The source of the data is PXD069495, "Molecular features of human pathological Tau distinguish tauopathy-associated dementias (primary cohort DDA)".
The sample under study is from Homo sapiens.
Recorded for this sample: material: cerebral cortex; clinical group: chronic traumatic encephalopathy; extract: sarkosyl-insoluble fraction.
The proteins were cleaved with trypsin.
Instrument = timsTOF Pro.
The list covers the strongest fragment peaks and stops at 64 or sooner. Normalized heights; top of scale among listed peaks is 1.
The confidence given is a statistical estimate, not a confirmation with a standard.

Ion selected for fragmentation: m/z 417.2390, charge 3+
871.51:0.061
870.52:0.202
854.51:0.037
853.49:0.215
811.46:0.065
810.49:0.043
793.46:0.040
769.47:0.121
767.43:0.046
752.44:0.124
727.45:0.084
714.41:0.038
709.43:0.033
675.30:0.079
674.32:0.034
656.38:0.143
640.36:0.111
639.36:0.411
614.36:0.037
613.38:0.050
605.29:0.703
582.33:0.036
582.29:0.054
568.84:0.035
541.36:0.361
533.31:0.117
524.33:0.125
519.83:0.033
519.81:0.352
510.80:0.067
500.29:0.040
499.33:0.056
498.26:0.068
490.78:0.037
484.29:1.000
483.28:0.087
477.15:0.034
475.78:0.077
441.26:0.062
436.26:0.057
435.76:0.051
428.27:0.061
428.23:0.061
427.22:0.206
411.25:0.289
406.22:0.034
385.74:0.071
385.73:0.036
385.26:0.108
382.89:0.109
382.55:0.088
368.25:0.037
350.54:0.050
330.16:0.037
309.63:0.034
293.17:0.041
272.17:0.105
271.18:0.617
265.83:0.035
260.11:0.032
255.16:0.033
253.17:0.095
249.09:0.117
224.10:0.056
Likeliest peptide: NPAPTIDIRPR, probability 0.99
PTMs: none | Formula: C54H92N18O16 | Theoretical neutral mass: 1248.6939 Da | Precursor error: +1.0 ppm | Intensity explained: 59% | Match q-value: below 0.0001 | Protein: Isoform 2 of Gamma-aminobutyric acid receptor subunit gamma-2 (GABRG2, P18507-1) | Residues: 375-385 | Taxon: Homo sapiens | Observed mass: 1248.695 Da | Order taken from the database: N1-P2, P10-R11
What each peak is: y4++ 271.18, y2 272.17, internal-TID 330.16, y3-NH3 411.25, internal-PTID 427.22, y3 428.27, y7++ 435.76, y7++ iso1 436.26, y8-NH3++ 475.78, y8++ 484.29, y9-H2O++ 510.80, y9++ 519.81, y4-NH3 524.33, y4 541.36, y5-NH3 639.36, y5 656.38, y6-NH3 752.44, y6 769.47, y7-NH3 853.49, y7 870.52